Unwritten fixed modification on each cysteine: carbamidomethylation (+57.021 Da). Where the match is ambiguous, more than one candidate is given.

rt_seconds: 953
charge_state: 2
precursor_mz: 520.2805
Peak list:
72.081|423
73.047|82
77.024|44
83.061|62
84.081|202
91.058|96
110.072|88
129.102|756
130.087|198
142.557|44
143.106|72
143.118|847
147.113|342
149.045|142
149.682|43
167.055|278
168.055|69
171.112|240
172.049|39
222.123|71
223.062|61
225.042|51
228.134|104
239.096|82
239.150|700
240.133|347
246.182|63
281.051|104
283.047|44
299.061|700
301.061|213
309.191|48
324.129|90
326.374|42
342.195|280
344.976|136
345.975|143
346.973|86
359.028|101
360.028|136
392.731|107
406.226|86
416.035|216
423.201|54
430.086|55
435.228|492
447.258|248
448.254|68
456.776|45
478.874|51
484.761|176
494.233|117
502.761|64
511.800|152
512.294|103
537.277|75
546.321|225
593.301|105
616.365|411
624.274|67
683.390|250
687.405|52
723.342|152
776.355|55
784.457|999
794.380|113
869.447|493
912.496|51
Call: AVGEHVSNVK (confidence 99%)
Modified residues: none | Error: +0.6 ppm | Bond coverage: 8 of 9 | Measured neutral mass: 1038.546 Da | Stretches of unproven order: S7-N8
Fragment ions: 147.113 y1 +K; 246.182 y2 +V; 447.258 y4 +SN; 546.321 y5 +V; 683.390 y6 +H; 342.195 y6++; 869.447 y8 +GE; 435.228 y8++; 484.761 y9++ +V; 171.112 b2 +AV; 228.134 b3 +G; 494.233 b5 +EH; 593.301 b6 +V; 794.380 b8 +SN; 129.102 y1-H2O; 130.087 y1-NH3; 776.355 b8-H2O; 143.118 a2; 324.129 GEH internal; 423.201 VGEH internal; 72.081 imm(V); 84.081 imm(K-NH3); 110.072 imm(H)

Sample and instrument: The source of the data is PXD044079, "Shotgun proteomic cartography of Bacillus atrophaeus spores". Sample species: Bacillus atrophaeus ATCC 9372. Experimental condition: strain: ATCC 9372; material: spores; extract: SDS-PAGE single band, trypsin digest. Protein digestion was performed with trypsin. Run on Q Exactive HF.